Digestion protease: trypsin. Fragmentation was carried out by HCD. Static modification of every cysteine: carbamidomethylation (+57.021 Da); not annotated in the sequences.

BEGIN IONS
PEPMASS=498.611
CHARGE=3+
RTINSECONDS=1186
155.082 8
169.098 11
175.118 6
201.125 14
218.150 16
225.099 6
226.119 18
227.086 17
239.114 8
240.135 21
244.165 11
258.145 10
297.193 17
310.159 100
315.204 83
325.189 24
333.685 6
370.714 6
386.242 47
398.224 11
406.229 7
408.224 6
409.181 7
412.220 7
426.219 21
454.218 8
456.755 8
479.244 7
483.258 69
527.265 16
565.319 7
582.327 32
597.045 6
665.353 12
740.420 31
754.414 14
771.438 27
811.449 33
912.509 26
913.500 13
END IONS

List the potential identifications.
KEPGAVTAK[Biotin]APAK
Assignment confidence: fairly high, 90%

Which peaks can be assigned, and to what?
internal-PG	155.082
b(3)-H2O++	169.098
y(2)-NH3	201.125
y(2)	218.150
internal-PGA	226.119
b(2)-H2O	240.135
b(2)	258.145
y(3)-H2O	297.193
y(3)	315.204
internal-PGAV	325.189
y(5)++	370.714
y(4)	386.242
internal-AK[Biotin]-CO	398.224
y(6)++	406.229
b(4)	412.220
internal-AK[Biotin]	426.219
y(7)++	456.755
b(5)	483.258
internal-TAK[Biotin]	527.265
b(6)	582.327
b(7)-H2O	665.353
y(5)	740.420
b(8)	754.414
y(6)	811.449
y(7)	912.509

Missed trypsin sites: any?
Yes: after K1 (1 in all).